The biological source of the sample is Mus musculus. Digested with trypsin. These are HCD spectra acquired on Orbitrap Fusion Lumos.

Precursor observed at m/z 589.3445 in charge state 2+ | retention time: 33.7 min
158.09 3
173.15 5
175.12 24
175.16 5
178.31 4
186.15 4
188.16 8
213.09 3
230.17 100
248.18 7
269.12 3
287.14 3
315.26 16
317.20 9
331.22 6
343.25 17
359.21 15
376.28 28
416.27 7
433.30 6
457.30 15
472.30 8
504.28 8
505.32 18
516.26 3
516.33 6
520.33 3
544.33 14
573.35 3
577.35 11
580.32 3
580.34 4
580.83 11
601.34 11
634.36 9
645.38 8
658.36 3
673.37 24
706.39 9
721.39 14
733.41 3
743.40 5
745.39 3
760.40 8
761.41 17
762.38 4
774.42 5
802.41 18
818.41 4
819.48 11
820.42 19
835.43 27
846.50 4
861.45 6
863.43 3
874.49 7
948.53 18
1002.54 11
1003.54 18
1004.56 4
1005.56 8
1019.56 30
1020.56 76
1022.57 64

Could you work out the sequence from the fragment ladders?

Converting the precursor at m/z 589.3445 (2+) to neutral mass gives 1176.674 Da.

The y ladder begins at 19.018 (water plus a proton) and is read from the C-terminus:
y1 376.28: +357.26 = K(+229.16)
y2 433.30: +57.02 = G
y3 520.33: +87.03 = S
y4 577.35: +57.02 = G
y5 706.39: +129.04 = E
y6 819.48: +113.09 = L/I
From the final y ion to the full peptide (MH+): 358.20 = E with the terminal +229.16

Start at 1.007 (a proton) and follow the b series from the N-terminus:
b1 359.21: +358.20 = E with the terminal +229.16
b2 472.30: +113.09 = L/I
b3 601.34: +129.04 = E
b4 658.36: +57.02 = G
b5 745.39: +87.03 = S
b6 802.41: +57.02 = G
Taking water and the last b ion from MH+ leaves 357.26 = K(+229.16)

Matched to [+229.1629]-ELEGSGK[+229.1629], 1176.676 Da calc. The mass differences alone cannot distinguish L from I.

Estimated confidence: confident
Fragment matches:
cleaved tag: 230.17
a1: 331.22
b1: 359.21
y1: 376.28
y2-NH3: 416.27
y2: 433.30
b2: 472.30
y3: 520.33
a3: 573.35
y4: 577.35
prec-H2O 2+: 580.34
prec-NH3 2+: 580.83
b3: 601.34
b4: 658.36
y5: 706.39
b5: 745.39
a6: 774.42
b6: 802.41
y6: 819.48